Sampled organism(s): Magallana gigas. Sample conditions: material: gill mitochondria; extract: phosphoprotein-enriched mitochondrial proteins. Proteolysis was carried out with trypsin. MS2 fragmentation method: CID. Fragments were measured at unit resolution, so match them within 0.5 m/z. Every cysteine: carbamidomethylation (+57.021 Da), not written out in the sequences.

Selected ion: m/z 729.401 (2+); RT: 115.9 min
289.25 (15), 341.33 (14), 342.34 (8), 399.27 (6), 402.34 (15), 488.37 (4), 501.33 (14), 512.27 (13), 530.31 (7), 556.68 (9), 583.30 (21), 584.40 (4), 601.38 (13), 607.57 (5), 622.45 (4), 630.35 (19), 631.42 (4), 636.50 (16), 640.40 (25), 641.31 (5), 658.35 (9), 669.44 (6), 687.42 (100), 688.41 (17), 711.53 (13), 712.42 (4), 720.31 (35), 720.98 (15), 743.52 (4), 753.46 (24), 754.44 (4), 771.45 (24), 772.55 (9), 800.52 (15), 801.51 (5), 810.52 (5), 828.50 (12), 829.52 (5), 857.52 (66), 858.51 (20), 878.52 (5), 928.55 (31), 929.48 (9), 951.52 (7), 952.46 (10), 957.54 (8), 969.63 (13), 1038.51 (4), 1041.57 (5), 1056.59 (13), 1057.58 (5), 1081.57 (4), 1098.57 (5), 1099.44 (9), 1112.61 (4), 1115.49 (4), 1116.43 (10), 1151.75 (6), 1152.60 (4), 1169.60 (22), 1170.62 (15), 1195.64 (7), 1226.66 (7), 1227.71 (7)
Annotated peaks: 289.25 y3 +GGR; 402.34 y4 +L; 501.33 y5 +V; 630.35 y6 +E; 687.42 y7 +G; 800.52 y8 +I; 857.52 y9 +G; 928.55 y10 +A; 1041.57 y11 +L; 636.50 y13²⁺ +TE; 530.31 b5; 601.38 b6 +A; 658.35 b7 +G; 771.45 b8 +I; 828.50 b9 +G; 957.54 b10 +E; 1056.59 b11 +V; 1169.60 b12 +L; 1226.66 b13 +G; 669.44 y7-H2O; 399.27 b4-H2O; 512.27 b5-H2O; 583.30 b6-H2O; 640.40 b7-H2O; 753.46 b8-H2O; 810.52 b9-H2O; 1038.51 b11-H2O; 1151.75 b12-H2O; 743.52 a8; 720.31 prec-H2O²⁺; 584.40 b6-H2O+i; 631.42 y6+i; 641.31 b7-H2O+i; 688.41 y7+i; 772.55 b8+i; 801.51 y8+i; 829.52 b9+i; 858.51 y9+i; 929.48 y10+i; 1057.58 b11+i; 1227.71 b13+i
Interpretation: SVTELAGIGEVLGGR [99%]
PTMs: none
Molecular formula: C62H108N18O22
Calculated mass: 1456.7886 Da
Neutral mass: 1456.787 Da